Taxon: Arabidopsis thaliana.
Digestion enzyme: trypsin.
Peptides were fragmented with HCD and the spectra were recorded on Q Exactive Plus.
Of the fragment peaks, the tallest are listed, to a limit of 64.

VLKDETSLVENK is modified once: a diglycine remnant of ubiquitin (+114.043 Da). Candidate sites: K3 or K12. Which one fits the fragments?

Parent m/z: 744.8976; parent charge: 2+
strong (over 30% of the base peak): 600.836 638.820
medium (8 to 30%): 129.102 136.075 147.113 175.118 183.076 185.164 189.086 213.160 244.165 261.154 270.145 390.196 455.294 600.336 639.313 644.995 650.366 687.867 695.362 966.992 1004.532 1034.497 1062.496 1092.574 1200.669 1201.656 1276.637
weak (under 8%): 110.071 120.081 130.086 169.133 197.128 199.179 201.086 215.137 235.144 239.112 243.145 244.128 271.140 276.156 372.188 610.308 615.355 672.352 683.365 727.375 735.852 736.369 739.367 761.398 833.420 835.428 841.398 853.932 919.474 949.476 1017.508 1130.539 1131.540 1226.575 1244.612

The assignment to K3 agrees with y(1) at 147.113, b(3) at 455.294 and y(9) at 1034.497, while the assignment to K12 does not. VLK(+114.04)DETSLVENK, modified at K3.

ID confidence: 99%
Fragment assignments: 129.102 = y(1)-H2O, 130.086 = y(1)-NH3, 147.113 = y(1), 185.164 = a(2), 213.160 = b(2), 243.145 = y(2)-H2O, 244.128 = y(2)-NH3, 261.154 = y(2), 372.188 = y(3)-H2O, 390.196 = y(3), 455.294 = b(3), 638.820 = y(10)++, 672.352 = y(6)-NH3, 695.362 = y(11)++, 919.474 = y(8), 1034.497 = y(9), 1276.637 = y(10)